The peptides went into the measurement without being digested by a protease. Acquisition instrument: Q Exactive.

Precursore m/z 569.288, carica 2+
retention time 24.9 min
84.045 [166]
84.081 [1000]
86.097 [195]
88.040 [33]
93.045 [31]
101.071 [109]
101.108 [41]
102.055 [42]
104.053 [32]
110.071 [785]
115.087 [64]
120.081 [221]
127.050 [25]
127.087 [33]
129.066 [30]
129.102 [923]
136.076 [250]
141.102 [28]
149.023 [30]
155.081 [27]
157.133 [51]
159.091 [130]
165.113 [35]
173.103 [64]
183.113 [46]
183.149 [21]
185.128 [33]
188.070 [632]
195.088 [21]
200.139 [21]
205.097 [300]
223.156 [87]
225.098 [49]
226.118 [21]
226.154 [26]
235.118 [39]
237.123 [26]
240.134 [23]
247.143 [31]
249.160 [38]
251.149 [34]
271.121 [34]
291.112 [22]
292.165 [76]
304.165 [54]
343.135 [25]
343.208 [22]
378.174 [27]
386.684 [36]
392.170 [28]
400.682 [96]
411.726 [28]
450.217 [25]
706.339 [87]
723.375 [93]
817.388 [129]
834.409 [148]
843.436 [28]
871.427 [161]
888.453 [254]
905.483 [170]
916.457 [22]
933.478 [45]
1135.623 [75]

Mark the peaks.
205.097	y1
304.165	y2
292.165	b2
834.409	b7
933.478	b8
817.388	b7-17
916.457	b8-17
101.108	a1
905.483	a8
84.045	Imm-Q-17
84.081	Imm-K-17
88.040	Imm-D
101.071	Imm-Q
136.076	Imm-Y
159.091	Imm-W

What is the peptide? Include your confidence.
KYKDGNQVW
Certainty: 99%
Runners-up: n/a

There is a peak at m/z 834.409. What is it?
The ion b7 gives the peak at m/z 834.409; it corresponds to the first 7 residues (KYKDGNQ), charge 1+.

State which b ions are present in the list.
b2, b7 and b8.